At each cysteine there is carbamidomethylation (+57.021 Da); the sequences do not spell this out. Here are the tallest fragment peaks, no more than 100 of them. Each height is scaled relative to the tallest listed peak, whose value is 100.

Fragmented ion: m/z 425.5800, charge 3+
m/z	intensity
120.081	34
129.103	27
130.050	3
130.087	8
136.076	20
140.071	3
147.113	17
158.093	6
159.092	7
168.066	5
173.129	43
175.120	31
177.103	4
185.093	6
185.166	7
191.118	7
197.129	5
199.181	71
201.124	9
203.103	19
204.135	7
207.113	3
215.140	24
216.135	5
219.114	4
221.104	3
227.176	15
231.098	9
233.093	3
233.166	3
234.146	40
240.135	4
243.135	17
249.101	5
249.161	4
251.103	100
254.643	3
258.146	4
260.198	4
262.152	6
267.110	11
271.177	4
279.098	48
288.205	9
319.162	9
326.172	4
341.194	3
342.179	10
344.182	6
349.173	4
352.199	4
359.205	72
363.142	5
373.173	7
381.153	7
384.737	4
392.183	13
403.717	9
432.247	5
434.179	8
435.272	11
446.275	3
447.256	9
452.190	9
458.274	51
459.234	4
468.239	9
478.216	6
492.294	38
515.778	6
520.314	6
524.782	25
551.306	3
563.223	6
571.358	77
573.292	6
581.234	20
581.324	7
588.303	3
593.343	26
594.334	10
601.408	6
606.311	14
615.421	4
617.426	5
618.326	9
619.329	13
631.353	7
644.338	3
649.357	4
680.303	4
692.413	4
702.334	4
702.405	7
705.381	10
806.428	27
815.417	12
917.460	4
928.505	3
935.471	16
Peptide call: LILETVKEDSK
Certainty: 99%
Mods: none; Theoretical neutral mass: 1273.7129 Da; Error: +4.1 ppm; Matched intensity: 27%; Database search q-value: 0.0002; Protein: Ankyrin repeat domain-containing protein 11 (ANKRD11, Q6UB99); Species: Homo sapiens; Residues the ladder does not order: none
Interpreted peaks: 147.113 y1 | 234.146 y2 | 349.173 y3 | 478.216 y4 | 606.311 y5 | 705.381 y6 | 806.428 y7 | 403.717 y7++ | 935.471 y8 | 468.239 y8++ | 524.782 y9++ | 581.324 y10++ | 227.176 b2 | 129.103 y1-H2O | 130.087 y1-NH3 | 216.135 y2-H2O | 231.098 y4-NH3++ | 588.303 y5-H2O | 917.460 y8-H2O | 459.234 y8-H2O++ | 515.778 y9-H2O++ | 199.181 a2 | 326.172 int. LET-H2O | 344.182 int. LET | 373.173 int. KED

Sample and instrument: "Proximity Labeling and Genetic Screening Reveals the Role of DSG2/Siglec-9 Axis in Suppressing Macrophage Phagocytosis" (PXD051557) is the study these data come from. Source species: Homo sapiens. Sample conditions: strain: A375 melanoma cell line; material: cells; extract: streptavidin enrichment of biotinylated proteins. Digested with trypsin. Instrument: Q Exactive (fragmentation by HCD).